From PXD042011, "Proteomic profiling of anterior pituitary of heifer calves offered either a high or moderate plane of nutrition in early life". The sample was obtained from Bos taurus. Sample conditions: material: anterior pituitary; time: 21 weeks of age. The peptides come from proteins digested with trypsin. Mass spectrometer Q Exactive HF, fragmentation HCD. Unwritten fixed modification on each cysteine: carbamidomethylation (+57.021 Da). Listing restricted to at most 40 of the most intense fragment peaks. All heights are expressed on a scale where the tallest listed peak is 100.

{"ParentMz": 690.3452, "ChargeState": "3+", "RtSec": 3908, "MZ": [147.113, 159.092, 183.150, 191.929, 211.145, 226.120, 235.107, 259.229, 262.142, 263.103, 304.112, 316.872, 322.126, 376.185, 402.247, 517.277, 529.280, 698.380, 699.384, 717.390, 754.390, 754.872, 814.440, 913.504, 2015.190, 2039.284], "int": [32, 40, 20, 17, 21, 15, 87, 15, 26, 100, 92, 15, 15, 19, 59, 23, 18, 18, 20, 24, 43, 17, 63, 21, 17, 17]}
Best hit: DFIWGHREDVPSLDGAVR
Assignment confidence: 90%
Formula: C92H137N27O28 | Monoisotopic mass: 2068.0126 Da | Precursor error: +0.5 ppm | Matched intensity: 58% | Bonds covered: 8 of 17 | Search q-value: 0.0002 | Precursor neutral mass: 2068.014 Da | Order not fixed by the main ion series: D1-F2, G5-D9, S12-L13, G15-R18
Interpreted peaks: 159.09 (immonium W), 235.11 (a2), 263.10 (b2), 376.19 (b3), 402.25 (y4), 517.28 (y5), 699.38 (y7-H2O), 717.39 (y7), 754.39 (y14++), 814.44 (y8), 913.50 (y9)